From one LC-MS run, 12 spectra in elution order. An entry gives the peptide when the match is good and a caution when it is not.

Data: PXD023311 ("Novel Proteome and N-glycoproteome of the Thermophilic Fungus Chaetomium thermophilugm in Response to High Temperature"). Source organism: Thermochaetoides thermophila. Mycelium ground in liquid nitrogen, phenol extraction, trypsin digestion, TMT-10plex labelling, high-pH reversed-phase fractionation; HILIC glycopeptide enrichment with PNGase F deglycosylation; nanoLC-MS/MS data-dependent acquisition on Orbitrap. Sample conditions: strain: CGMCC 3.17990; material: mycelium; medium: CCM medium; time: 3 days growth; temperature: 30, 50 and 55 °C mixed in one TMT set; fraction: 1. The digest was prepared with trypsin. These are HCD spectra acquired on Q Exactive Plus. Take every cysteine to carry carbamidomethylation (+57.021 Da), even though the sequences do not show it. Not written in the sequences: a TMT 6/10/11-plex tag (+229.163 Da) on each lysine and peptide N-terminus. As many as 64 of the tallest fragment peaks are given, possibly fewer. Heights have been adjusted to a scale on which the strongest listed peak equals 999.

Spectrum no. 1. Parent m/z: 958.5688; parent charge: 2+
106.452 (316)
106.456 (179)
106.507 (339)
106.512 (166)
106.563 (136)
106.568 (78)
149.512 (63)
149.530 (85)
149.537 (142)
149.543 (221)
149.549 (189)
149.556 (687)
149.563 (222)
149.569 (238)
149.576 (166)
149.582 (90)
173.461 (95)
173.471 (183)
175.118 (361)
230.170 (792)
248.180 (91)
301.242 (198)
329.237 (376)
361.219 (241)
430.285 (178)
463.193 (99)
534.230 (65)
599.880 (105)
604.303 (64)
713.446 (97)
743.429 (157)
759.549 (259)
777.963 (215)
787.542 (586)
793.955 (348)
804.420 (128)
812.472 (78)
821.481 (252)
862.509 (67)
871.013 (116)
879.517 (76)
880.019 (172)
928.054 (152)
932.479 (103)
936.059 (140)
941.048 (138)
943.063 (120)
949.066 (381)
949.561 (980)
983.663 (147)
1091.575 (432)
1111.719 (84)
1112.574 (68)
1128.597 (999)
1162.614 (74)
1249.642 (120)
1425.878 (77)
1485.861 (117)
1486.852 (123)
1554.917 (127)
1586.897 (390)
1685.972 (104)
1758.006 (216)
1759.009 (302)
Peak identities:
- y1+ +R, 175.118
- y3+ +SV, 361.219
- y5+ +NE, 604.303
- y7+ +SI, 804.420
- y8+ +Q, 932.479
- y10+ +PV, 1128.597
- y11+ +K, 1485.861
- y11++, 743.429
- y12+ +T, 1586.897
- y12++, 793.955
- b1+ +V, 329.237
- b2+ +T, 430.285
- b3+ +K, 787.542
- b5+ +PV, 983.663
- b6+ +Q, 1111.719
- b7++ +S, 599.880
- b9+ +IN, 1425.878
- b9++, 713.446
- b10+ +E, 1554.917
- b10++, 777.963
- b11++ +S, 821.481
- b12++ +V, 871.013
- b11-H2O++, 812.472
- a1+, 301.242
- a3+, 759.549
- prec-H2O++, 949.066
- prec-NH3++, 949.561
- whole tag, 230.170
- y11+ isotope, 1486.852
Putative IDs:
#1 VTKPVQSINESVR selected as M+1 0.99
Theoretical neutral mass: 1914.1304 Da | Backbone bonds with an ion: 11 of 12 | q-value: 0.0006 | Precursor neutral mass: 1915.123 Da (M+1 peak)

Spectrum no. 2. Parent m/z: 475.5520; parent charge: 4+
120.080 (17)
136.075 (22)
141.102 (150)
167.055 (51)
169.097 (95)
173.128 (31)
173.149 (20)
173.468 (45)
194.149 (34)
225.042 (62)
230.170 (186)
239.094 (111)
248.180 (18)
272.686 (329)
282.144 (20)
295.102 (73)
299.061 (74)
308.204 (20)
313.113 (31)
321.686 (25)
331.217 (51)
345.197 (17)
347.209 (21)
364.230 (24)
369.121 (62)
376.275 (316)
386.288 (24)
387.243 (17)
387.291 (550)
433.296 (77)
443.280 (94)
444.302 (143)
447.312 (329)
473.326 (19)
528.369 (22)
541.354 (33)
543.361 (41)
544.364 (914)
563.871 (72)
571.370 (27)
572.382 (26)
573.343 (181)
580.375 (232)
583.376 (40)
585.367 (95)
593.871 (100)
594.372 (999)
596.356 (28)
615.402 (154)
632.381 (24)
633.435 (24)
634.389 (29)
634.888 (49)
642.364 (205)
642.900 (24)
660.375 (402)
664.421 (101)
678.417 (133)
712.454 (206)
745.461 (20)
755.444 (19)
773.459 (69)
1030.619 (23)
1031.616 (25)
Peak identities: nothing assigned
Putative IDs: no confident match
Precursor neutral mass: 1898.179 Da

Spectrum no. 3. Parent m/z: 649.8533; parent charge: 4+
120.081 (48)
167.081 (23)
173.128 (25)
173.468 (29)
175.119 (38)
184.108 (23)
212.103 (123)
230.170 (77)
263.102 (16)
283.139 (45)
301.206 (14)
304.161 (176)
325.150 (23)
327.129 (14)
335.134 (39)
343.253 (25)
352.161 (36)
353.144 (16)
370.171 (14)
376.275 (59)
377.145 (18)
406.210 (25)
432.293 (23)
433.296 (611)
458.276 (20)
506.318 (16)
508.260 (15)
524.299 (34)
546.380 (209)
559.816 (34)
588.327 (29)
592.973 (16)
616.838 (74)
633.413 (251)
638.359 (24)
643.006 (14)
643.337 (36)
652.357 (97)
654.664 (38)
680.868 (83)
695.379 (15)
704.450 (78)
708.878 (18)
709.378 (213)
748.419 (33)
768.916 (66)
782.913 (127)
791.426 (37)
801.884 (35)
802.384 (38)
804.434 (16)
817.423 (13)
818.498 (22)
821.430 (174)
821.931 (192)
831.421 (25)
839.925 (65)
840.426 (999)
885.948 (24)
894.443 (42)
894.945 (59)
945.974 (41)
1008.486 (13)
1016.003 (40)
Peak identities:
- y1+ +K, 376.275
- y2+ +G, 433.296
- y3+ +I, 546.380
- y4+ +S, 633.413
- y5+ +A, 704.450
- y6+ +N, 818.498
- y7++ +P, 458.276
- b1+ +A, 301.206
- b5++, 524.299
- b6++ +A, 559.816
- b7++ +G, 588.327
- b8++ +G, 616.838
- b9++ +A, 652.357
- b10++ +G, 680.868
- b11++ +G, 709.378
- b12++ +F, 782.913
- b13++ +D, 840.426
- b15++ +PN, 945.974
- b13-H2O++, 831.421
- b17-H2O++, 1016.003
- PN-CO internal, 184.108
- PN internal, 212.103
- FD internal, 263.102
- PNA internal, 283.139
- DPN internal, 327.129
- PNAS internal, 370.171
- GGFD internal, 377.145
- immonium F, 120.081
- whole tag, 230.170
Putative IDs:
#1 AMEKEAGGAGGFDPNASIGK selected as M+2 0.99
Theoretical neutral mass: 2593.3779 Da | Backbone bonds with an ion: 16 of 19 | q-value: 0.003 | Precursor neutral mass: 2595.384 Da (M+2 peak)

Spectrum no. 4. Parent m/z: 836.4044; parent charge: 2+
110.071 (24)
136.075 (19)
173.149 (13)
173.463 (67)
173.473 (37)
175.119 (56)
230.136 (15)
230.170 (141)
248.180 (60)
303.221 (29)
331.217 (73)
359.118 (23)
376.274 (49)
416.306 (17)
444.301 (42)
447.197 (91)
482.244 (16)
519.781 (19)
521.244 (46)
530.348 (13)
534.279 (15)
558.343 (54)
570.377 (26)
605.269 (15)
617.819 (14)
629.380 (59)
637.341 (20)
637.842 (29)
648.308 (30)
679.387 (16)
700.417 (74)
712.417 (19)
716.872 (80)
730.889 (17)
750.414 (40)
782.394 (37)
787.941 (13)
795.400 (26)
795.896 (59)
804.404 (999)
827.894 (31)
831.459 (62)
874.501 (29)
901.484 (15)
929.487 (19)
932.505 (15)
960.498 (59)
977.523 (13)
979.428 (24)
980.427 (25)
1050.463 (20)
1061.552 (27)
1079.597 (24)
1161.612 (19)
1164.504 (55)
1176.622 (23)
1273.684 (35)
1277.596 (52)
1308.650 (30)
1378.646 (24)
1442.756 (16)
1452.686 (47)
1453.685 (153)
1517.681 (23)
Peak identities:
- y1+ +R, 175.119
- b1+ +T, 331.217
- b2+ +I, 444.301
- b3+ +N, 558.343
- b4+ +A, 629.380
- b5+ +A, 700.417
- b6+ +M, 831.459
- b7+ +E, 960.498
- b8+ +T, 1061.552
- y3-NH3+, 447.197
- y5-CH4SO+, 648.308
- y8-CH4SO+, 979.428
- y9-CH4SO+, 1050.463
- y10-CH4SO+, 1164.504
- y11-CH4SO+, 1277.596
- a1+, 303.221
- a2+, 416.306
- a3+, 530.348
- a7+, 932.505
- prec-CH4SO++, 804.404
- prec-NH3++, 827.894
- whole tag, 230.170
- y8-CH4SO+ isotope, 980.427
Putative IDs:
#1 TINAAMETM[+15.9949]W[+31.9898]AR 0.90
Theoretical neutral mass: 1670.7959 Da | Precursor mass error: -1.0 ppm | Backbone bonds with an ion: 9 of 11 | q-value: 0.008 | Precursor neutral mass: 1670.794 Da

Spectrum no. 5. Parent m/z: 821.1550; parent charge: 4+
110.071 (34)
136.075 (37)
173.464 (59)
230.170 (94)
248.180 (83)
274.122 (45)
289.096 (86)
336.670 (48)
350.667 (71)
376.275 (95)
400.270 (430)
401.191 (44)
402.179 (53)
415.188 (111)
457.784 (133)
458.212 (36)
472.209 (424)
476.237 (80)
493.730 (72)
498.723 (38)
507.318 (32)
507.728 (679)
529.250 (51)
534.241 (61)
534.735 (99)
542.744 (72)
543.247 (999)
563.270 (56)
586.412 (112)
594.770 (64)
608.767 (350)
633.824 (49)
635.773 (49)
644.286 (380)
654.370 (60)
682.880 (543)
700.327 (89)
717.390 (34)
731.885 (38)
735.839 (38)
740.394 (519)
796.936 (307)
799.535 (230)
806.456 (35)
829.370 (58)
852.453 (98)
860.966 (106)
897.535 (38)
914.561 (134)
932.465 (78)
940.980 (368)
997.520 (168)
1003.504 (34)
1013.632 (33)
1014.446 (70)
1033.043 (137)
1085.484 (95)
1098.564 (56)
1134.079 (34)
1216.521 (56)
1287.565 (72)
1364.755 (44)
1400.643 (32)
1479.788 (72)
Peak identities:
- y1+ +K, 376.275
- y3+ +PL, 586.412
- y5+ +GR, 799.535
- y5++, 400.270
- y6+ +N[+0.9840], 914.561
- y6++, 457.784
- y7+ +V, 1013.632
- y7++, 507.318
- y9++ +YM, 654.370
- y10+ +G, 1364.755
- y10++, 682.880
- b2+ +MD, 476.237
- b3+ +S, 563.270
- b4+ +H, 700.327
- b4++, 350.667
- b5+ +E, 829.370
- b5++, 415.188
- b6++ +N, 472.209
- b7+ +A, 1014.446
- b7++, 507.728
- b8+ +A, 1085.484
- b8++, 543.247
- b9+ +M, 1216.521
- b9++, 608.767
- b10+ +A, 1287.565
- b10++, 644.286
- b11+ +I, 1400.643
- y6-NH3+, 897.535
- b7-H2O++, 498.723
- b8-H2O++, 534.241
- b8-NH3++, 534.735
- b10-NH3++, 635.773
- IC internal, 274.122
- CQ internal, 289.096
- ICQ internal, 402.179
- immonium H, 110.071
- immonium Y, 136.075
- whole tag, 230.170
Putative IDs:
#1 MDSHENAAMAICQLNGYMVN[+0.9840]GRPLK selected as M+2 0.90
Theoretical neutral mass: 3278.6074 Da | Backbone bonds with an ion: 17 of 24 | Precursor neutral mass: 3280.591 Da (M+2 peak)

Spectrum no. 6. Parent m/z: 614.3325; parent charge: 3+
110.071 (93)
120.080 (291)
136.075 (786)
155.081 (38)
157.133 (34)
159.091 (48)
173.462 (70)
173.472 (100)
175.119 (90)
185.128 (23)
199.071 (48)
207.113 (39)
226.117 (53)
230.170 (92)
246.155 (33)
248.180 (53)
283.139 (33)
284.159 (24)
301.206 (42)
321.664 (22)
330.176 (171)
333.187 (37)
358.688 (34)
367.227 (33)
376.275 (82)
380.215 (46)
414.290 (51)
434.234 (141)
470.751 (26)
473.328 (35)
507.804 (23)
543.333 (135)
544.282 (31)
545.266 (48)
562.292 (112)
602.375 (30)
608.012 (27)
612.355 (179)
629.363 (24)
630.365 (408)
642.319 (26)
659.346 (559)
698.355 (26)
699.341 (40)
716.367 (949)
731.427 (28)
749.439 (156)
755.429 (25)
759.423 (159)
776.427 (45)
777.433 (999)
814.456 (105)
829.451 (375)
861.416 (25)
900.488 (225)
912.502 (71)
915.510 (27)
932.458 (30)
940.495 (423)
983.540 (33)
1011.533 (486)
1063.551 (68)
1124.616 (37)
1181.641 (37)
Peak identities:
- y1+ +R, 175.119
- y2+ +A, 246.155
- y3+ +S, 333.187
- y4+ +T, 434.234
- y5+ +Q, 562.292
- y6+ +P, 659.346
- y6++, 330.176
- y7+ +G, 716.367
- y7++, 358.688
- y8+ +L, 829.451
- y9+ +A, 900.488
- y10+ +Y, 1063.551
- b1+ +A, 301.206
- b2+ +L, 414.290
- b3+ +E, 543.333
- b4+ +S, 630.365
- b5+ +F, 777.433
- b6+ +Y, 940.495
- b7+ +A, 1011.533
- b8+ +L, 1124.616
- b9+ +G, 1181.641
- y5-H2O+, 544.282
- y5-NH3+, 545.266
- y6-NH3+, 642.319
- y6-NH3++, 321.664
- y7-H2O+, 698.355
- y7-NH3+, 699.341
- b4-H2O+, 612.355
- b5-H2O+, 759.423
- a5+, 749.439
- a6+, 912.502
- a7+, 983.540
- GP internal, 155.081
- AL-CO internal, 157.133
- AL internal, 185.128
- PQ internal, 226.117
- GPQ internal, 283.139
- immonium F, 120.080
- immonium Y, 136.075
- whole tag, 230.170
Putative IDs:
#1 ALESFYALGPQTSAR selected as M+1 0.99
Theoretical neutral mass: 1838.9730 Da | Backbone bonds with an ion: 14 of 14 | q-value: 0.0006 | Precursor neutral mass: 1839.976 Da (M+1 peak)

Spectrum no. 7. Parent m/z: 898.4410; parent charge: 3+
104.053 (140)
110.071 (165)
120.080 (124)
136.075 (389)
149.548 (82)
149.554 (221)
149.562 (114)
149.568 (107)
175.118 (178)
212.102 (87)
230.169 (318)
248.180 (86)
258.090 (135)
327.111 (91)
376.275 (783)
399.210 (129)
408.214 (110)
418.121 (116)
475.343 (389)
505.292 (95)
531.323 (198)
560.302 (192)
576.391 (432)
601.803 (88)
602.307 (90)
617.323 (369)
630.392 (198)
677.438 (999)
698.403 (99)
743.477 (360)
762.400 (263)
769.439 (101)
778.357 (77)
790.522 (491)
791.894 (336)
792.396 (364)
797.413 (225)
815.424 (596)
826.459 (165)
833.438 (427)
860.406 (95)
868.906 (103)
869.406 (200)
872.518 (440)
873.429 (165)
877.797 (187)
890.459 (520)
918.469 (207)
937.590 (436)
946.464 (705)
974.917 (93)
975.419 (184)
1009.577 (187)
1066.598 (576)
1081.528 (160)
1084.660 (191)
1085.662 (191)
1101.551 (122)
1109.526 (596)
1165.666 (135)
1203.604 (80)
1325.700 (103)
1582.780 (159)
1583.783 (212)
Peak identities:
- y1+ +R, 175.118
- y5+, 531.323
- y6+ +V, 630.392
- y7+ +I, 743.477
- y8+ +E, 872.518
- y9+ +H, 1009.577
- y9++, 505.292
- y10+ +G, 1066.598
- y11+ +V, 1165.666
- y12+ +C, 1325.700
- y14+ +PC, 1582.780
- y14++, 791.894
- y15++ +Y, 873.429
- b3+ +SGW, 560.302
- b4+ +G, 617.323
- b6+ +PT, 815.424
- b7+ +M, 946.464
- b8+ +Y, 1109.526
- b15++, 974.917
- b6-H2O+, 797.413
- a7+, 918.469
- a8+, 1081.528
- PC internal, 258.090
- PCC internal, 418.121
- immonium M, 104.053
- immonium H, 110.071
- immonium Y, 136.075
- whole tag, 230.169
- y14++ isotope, 792.396
- b15++ isotope, 975.419
- y14+ isotope, 1583.783
Putative IDs:
#1 SGWGPTMYPCCVGHEIVGTVVR selected as M+2 0.99
Theoretical neutral mass: 2690.2970 Da | Backbone bonds with an ion: 14 of 21 | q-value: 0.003 | Precursor neutral mass: 2692.301 Da (M+2 peak)

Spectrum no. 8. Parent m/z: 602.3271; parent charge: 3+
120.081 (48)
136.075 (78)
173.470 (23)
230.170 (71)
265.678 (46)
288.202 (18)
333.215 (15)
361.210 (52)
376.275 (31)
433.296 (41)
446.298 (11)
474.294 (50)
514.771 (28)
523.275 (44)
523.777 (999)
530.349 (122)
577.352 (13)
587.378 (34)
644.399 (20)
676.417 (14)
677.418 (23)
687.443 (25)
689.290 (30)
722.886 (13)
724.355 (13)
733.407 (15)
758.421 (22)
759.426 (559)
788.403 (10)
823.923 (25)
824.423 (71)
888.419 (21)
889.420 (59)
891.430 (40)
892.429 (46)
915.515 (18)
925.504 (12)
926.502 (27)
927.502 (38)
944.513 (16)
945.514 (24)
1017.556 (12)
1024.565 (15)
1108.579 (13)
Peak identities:
- y1+ +K, 376.275
- y2+ +G, 433.296
- y3+ +P, 530.349
- y3++, 265.678
- y4+ +F, 677.418
- y7+ +PSY, 1024.565
- y11++, 722.886
- b1+ +M, 361.210
- b2+ +I, 474.294
- b3+ +L, 587.378
- b4+ +G, 644.399
- a1+, 333.215
- a2+, 446.298
- immonium F, 120.081
- immonium Y, 136.075
- whole tag, 230.170
Putative IDs:
#1 MILGDPSYFPGK and a sodium ion in place of a proton (+21.982 Da), position not fixed by the fragments 0.90
Precursor neutral mass: 1803.959 Da

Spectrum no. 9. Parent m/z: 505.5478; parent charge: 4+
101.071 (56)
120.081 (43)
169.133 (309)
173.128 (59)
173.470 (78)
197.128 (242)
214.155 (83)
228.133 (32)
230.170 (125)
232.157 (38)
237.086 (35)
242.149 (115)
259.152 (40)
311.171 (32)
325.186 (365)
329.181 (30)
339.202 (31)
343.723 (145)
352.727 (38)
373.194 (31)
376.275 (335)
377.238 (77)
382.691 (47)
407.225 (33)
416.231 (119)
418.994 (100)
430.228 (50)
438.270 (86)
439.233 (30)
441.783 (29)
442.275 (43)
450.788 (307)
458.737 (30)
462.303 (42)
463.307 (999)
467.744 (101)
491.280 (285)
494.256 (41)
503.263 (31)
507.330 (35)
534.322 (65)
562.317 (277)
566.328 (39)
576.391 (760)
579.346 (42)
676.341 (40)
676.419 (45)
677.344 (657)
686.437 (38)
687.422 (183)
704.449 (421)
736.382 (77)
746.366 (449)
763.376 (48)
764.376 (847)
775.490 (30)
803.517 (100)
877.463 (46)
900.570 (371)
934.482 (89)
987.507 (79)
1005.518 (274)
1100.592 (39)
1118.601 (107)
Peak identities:
- y1+ +K, 376.275
- y2+ +S, 463.307
- y2++, 232.157
- y3+ +L, 576.391
- y4+ +Q, 704.449
- y4++, 352.727
- y5+ +V, 803.517
- y6+ +P, 900.570
- y6++, 450.788
- y7++ +I, 507.330
- b1+ +F, 377.238
- b2+ +N, 491.280
- b3+ +A, 562.317
- b4+ +D, 677.344
- b5+ +S, 764.376
- b6+ +I, 877.463
- b7+ +G, 934.482
- b8+ +A, 1005.518
- b9+ +I, 1118.601
- y4-H2O+, 686.437
- y4-NH3+, 687.422
- y4-H2O++, 343.723
- y6-H2O++, 441.783
- y6-NH3++, 442.275
- b5-H2O+, 746.366
- b8-H2O+, 987.507
- b9-H2O+, 1100.592
- a3+, 534.322
- a5+, 736.382
- PV-CO internal, 169.133
- PV internal, 197.128
- QL-CO internal, 214.155
- VQ internal, 228.133
- QL internal, 242.149
- QLS-H2O internal, 311.171
- PVQ internal, 325.186
- QLS internal, 329.181
- GAIP internal, 339.202
- IPVQ internal, 438.270
- immonium Q, 101.071
- immonium F, 120.081
- whole tag, 230.170
Putative IDs:
#1 FNADSIGAIPVQLSK selected as M+1 0.99
Theoretical neutral mass: 2017.1614 Da | Backbone bonds with an ion: 14 of 14 | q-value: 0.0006 | Precursor neutral mass: 2018.162 Da (M+1 peak)

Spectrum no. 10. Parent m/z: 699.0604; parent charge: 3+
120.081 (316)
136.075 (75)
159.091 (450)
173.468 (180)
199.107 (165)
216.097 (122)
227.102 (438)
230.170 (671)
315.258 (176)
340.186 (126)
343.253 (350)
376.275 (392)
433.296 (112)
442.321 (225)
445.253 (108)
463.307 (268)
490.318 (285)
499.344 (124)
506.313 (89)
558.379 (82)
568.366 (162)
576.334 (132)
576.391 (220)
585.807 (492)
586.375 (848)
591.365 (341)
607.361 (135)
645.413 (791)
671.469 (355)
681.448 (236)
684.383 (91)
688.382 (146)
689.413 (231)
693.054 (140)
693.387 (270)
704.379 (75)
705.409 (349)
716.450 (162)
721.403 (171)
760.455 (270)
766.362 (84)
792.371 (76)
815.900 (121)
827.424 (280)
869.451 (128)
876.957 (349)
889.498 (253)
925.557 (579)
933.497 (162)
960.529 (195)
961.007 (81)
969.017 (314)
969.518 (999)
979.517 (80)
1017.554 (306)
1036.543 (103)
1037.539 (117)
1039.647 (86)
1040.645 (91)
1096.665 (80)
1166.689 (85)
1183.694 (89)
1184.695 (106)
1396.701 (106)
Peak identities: nothing assigned
Putative IDs: no reliable match
Precursor neutral mass: 2094.159 Da

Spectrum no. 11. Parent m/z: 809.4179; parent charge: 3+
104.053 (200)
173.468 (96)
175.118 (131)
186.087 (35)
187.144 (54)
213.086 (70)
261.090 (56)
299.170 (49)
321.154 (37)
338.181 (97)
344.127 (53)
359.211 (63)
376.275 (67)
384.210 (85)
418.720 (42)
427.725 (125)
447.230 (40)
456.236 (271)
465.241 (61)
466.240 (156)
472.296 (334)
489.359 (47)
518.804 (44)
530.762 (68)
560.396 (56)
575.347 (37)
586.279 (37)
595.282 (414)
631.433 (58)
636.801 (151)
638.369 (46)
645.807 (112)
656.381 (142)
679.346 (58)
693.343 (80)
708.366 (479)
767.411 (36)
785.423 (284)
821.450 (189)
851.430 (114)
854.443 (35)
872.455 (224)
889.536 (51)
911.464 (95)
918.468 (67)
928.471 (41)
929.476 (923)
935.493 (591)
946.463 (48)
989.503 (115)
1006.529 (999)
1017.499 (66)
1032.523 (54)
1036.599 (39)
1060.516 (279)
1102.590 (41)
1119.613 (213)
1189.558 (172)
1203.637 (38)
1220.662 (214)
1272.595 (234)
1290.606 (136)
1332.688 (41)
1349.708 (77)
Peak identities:
- y1+ +R, 175.118
- y2+ +Y, 338.181
- y3+ +Q, 466.240
- y4+ +E, 595.282
- y5+ +I, 708.366
- y6+ +L, 821.450
- y7+ +N, 935.493
- y8+ +A, 1006.529
- y9+ +I, 1119.613
- y10+ +T, 1220.662
- y11+ +E, 1349.708
- b1+ +E, 359.211
- b2+ +L, 472.296
- b4+ +PS, 656.381
- b5+ +E, 785.423
- b6+ +S, 872.455
- b7+ +G, 929.476
- y2-NH3+, 321.154
- y7-NH3+, 918.468
- y8-NH3+, 989.503
- y9-NH3+, 1102.590
- y10-NH3+, 1203.637
- y11-NH3+, 1332.688
- b4-H2O+, 638.369
- b5-H2O+, 767.411
- b6-H2O+, 854.443
- b7-H2O+, 911.464
- AN internal, 186.087
- IAN internal, 299.170
- immonium M, 104.053
Putative IDs:
#1 ELPSESGM[+15.9949]ETIANLIEQYR selected as M+1 0.90
Theoretical neutral mass: 2424.2045 Da | Backbone bonds with an ion: 17 of 18 | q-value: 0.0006 | Precursor neutral mass: 2425.232 Da (M+1 peak)

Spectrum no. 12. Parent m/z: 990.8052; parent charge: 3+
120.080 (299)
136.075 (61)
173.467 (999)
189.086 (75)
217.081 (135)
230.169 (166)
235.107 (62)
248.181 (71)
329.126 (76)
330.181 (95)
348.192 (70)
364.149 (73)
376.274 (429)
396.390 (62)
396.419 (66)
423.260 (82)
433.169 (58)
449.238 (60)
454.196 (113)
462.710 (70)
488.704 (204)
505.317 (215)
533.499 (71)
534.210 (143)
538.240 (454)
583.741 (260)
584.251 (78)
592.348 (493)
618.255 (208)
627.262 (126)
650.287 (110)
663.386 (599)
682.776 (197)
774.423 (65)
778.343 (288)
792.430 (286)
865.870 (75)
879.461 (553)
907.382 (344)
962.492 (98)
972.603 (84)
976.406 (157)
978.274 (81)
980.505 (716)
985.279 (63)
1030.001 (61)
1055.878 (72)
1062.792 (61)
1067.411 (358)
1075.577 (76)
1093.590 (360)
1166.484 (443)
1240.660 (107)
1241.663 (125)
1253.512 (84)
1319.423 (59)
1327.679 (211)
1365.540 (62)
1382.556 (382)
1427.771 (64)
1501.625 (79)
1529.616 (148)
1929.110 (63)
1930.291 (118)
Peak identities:
- y1+ +K, 376.274
- y2+ +E, 505.317
- y3+ +S, 592.348
- y4+ +A, 663.386
- y5+ +E, 792.430
- y6+ +S, 879.461
- y7+ +T, 980.505
- y8+ +I, 1093.590
- y9+ +F, 1240.660
- y10+ +S, 1327.679
- b3+ +ECM, 650.287
- b4+ +Q, 778.343
- b5+ +E, 907.382
- b6+ +C, 1067.411
- b7+ +V, 1166.484
- b8+ +S, 1253.512
- b9+ +E, 1382.556
- b10+ +F, 1529.616
- y5-H2O+, 774.423
- y7-H2O+, 962.492
- y8-H2O+, 1075.577
- b9-NH3+, 1365.540
- a10+, 1501.625
- TS internal, 189.086
- SE internal, 217.081
- SF internal, 235.107
- FIS-H2O internal, 330.181
- FIS internal, 348.192
- SEF internal, 364.149
- SFIT internal, 449.238
- immonium F, 120.080
- whole tag, 230.169
- y9+ isotope, 1241.663
Putative IDs:
#1 ECMQECVSEFISFITSEASEK selected as M+1 0.99
Theoretical neutral mass: 2968.3910 Da | Backbone bonds with an ion: 18 of 20 | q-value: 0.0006 | Precursor neutral mass: 2969.394 Da (M+1 peak)